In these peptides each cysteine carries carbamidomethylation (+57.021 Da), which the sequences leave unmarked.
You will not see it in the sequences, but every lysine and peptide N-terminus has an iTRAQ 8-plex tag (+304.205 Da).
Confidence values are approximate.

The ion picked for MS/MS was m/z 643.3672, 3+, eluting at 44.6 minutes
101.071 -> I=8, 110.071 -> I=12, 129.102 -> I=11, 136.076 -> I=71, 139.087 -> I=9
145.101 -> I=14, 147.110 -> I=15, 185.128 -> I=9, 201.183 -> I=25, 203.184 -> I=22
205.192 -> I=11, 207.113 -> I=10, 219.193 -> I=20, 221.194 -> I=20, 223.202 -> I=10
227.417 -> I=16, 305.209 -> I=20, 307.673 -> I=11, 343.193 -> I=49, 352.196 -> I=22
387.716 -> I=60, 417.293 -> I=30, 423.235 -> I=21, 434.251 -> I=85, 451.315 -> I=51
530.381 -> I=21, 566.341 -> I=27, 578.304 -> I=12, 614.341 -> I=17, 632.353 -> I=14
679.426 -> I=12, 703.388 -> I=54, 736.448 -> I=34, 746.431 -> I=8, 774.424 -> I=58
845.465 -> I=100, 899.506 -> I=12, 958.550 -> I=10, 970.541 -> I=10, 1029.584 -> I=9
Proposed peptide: EPTAAALAYGLDK
Probability correct: 50%
Next best: EPTAAAIAYGLDK 50%
Neutral mass: 1927.080 Da
Annotated peaks (best match):
| m/z | ion |
|---|---|
| 136.08 | immonium Y |
| 185.13 | int. AL |
| 305.21 | tag ion |
| 434.25 | b1 |
| 451.32 | y1 |
| 566.34 | y2 |
| 614.34 | b3-H2O |
| 632.35 | b3 |
| 679.43 | y3 |
| 703.39 | b4 |
| 736.45 | y4 |
| 746.43 | a5 |
| 774.42 | b5 |
| 845.47 | b6 |
| 899.51 | y5 |
| 958.55 | b7 |
| 970.54 | y6 |
| 1029.58 | b8 |

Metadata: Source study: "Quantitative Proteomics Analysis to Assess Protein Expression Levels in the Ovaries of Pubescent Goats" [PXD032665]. Organism: Capra hircus. Sample details: strain: Anhui white goat; material: ovary; itraq mix: prepubertal and pubertal ovaries. Proteins were subjected to digestion with trypsin. The measurements were made on Q Exactive HF.